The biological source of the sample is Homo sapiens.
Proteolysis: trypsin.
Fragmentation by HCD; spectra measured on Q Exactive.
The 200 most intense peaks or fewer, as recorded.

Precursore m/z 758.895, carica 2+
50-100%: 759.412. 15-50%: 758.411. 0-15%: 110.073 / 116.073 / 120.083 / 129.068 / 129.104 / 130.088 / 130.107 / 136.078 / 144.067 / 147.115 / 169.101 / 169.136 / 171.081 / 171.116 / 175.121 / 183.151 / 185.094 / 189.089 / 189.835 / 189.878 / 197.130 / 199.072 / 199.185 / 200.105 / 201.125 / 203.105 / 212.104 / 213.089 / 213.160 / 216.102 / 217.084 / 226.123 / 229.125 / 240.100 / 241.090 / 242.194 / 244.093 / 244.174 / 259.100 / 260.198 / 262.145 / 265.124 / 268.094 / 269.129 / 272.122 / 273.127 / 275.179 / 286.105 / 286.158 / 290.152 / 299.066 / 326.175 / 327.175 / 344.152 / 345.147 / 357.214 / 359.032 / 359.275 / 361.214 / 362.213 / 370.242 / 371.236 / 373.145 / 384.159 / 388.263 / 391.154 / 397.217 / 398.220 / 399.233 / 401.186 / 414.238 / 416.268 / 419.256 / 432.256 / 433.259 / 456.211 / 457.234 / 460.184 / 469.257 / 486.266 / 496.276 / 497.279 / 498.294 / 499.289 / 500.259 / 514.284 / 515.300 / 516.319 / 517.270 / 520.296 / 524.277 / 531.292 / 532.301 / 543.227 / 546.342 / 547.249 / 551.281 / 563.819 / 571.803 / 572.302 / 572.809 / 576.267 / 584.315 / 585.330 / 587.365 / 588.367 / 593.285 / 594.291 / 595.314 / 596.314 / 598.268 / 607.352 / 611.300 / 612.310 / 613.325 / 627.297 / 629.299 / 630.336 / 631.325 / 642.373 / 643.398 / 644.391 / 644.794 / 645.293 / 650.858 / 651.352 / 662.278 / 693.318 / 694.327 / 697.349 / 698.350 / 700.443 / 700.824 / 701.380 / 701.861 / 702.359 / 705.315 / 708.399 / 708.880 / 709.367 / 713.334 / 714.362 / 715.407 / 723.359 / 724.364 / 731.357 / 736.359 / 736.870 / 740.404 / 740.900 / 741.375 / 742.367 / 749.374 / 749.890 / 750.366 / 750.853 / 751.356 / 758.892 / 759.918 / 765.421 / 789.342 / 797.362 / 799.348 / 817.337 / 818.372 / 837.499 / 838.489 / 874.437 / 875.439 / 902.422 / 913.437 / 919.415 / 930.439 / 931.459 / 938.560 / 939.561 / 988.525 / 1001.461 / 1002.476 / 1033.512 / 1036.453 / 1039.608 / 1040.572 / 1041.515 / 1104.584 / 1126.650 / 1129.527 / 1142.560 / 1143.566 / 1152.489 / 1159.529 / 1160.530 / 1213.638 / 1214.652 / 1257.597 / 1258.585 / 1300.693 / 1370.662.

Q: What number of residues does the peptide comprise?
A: 14 amino acid residues.

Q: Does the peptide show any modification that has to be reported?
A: No, there is none to report.

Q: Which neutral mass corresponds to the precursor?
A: 1515.775 Da, where the mass equals 2 times (m/z − 1.00728).

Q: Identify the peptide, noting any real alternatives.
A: DTSSSTTHLAQQLK
Assignment confidence: almost certain

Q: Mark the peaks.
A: 147.115 = y(1)+, 260.198 = y(2)+, 388.263 = y(3)+, 516.319 = y(4)+, 587.365 = y(5)+, 700.443 = y(6)+, 837.499 = y(7)+, 419.256 = y(7)++, 938.560 = y(8)+, 1039.608 = y(9)+, 520.296 = y(9)++, 1126.650 = y(10)+, 563.819 = y(10)++, 1213.638 = y(11)+, 1300.693 = y(12)+, 650.858 = y(12)++, 701.380 = y(13)++, 217.084 = b(2)+, 391.154 = b(4)+, 817.337 = b(8)+, 930.439 = b(9)+, 1001.461 = b(10)+, 1129.527 = b(11)+, 1257.597 = b(12)+, 629.299 = b(12)++, 1370.662 = b(13)+, 129.104 = y(1)-H2O+, 130.088 = y(1)-NH3+, 371.236 = y(3)-NH3+, 499.289 = y(4)-NH3+, 199.072 = b(2)-H2O+, 286.105 = b(3)-H2O+, 373.145 = b(4)-H2O+, 662.278 = b(7)-H2O+, 189.089 = a(2)+, 789.342 = a(8)+, 749.890 = prec-H2O++, 750.366 = prec-NH3++, 758.892 = prec++, 110.073 = imm. H, 130.107 = y(1)-H2O+ M+1, 588.367 = y(5)+ M+1, 939.561 = y(8)+ M+1, 1214.652 = y(11)+ M+1

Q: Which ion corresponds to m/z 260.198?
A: The peak at m/z 260.198 is y(2)+: the last 2 residues (LK), charge 1+.

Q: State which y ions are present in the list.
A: y1, y2, y3, y4, y5, y6, y7, y8, y9, y10, y11, y12 and y13.